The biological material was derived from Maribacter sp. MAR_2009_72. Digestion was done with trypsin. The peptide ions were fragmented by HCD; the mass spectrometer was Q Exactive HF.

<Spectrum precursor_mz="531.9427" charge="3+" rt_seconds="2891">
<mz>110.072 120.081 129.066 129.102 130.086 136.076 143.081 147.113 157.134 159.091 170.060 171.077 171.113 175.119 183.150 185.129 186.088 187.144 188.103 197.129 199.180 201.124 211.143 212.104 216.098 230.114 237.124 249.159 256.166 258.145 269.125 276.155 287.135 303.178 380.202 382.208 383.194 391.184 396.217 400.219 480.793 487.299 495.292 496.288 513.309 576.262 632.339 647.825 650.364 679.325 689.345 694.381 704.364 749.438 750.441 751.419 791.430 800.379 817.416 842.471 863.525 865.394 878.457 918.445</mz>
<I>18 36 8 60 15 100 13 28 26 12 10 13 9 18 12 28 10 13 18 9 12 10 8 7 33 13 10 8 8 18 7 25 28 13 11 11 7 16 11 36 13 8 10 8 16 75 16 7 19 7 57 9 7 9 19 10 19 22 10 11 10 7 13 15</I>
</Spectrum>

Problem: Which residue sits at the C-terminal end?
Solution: Lysine (K)

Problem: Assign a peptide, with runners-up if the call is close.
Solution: {"NTALIYTQLGQDEK": "very strong, 99%"}

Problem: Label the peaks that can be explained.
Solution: y_1 at 147.11, y_2 at 276.16, y_3 at 391.18, y_5 at 576.26, y_6 at 689.35, y_8 at 918.45, b_2 at 216.10, b_3 at 287.14, b_4 at 400.22, y_1-H2O at 129.10, y_1-NH3 at 130.09, y_2-H2O at 258.15, y_7-NH3 at 800.38, b_3-H2O at 269.13, b_4-H2O at 382.21, b_4-NH3 at 383.19, b_5-H2O at 495.29, a_2 at 188.10, internal AL-CO at 157.13, internal LG at 171.11, internal AL at 185.13, internal GQ at 186.09, internal TQ-H2O at 212.10, internal TQ at 230.11, imm Y at 136.08

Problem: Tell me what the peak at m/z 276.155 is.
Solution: The peak at m/z 276.155 is the ion y_2, which here means the last 2 residues (EK), charge 1+.

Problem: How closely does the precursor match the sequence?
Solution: We calculate m/z 531.9421, so the error is +1.0 ppm.

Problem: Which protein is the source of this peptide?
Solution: Tetratricopeptide repeat-containing protein (SAMN05192540_0020, A0A1H4J1T3, Maribacter dokdonensis), residues 232 to 245.